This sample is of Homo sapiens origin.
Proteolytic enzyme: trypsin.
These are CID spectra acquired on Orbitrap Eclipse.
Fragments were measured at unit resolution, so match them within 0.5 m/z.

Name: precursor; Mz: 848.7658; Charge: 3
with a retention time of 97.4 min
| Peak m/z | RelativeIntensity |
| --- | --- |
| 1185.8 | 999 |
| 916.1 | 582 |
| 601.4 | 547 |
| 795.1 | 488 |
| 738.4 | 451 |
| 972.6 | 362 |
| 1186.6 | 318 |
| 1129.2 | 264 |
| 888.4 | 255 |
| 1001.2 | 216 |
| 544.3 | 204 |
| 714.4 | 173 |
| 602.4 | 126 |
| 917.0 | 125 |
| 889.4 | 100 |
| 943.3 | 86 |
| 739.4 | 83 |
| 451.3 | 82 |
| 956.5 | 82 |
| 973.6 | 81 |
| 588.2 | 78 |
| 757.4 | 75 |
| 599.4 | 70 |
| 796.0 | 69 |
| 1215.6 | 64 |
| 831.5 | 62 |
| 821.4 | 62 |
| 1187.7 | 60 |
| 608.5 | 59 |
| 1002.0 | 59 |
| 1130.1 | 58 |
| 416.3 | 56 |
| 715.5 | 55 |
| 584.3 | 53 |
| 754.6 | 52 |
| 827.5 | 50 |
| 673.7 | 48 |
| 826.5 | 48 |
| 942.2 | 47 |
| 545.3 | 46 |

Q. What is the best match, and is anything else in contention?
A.
* [TMTpro]-TMGYMPTEMELIELGQQIR | 99%

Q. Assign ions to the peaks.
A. 416.3 = y3, 544.3 = y4, 545.3 = y4+i, 584.3 = y5-17, 601.4 = y5, 602.4 = y5+i, 714.4 = y6, 715.5 = y6+i, 738.4 = b10(2+), 757.4 = b4, 795.1 = b11(2+), 826.5 = y7-17, 888.4 = b5, 889.4 = b5+i, 916.1 = b13(2+), 956.5 = y8, 972.6 = b14(2+), 1001.2 = b15(2+), 1129.2 = b17(2+), 1185.8 = b18(2+), 1215.6 = b8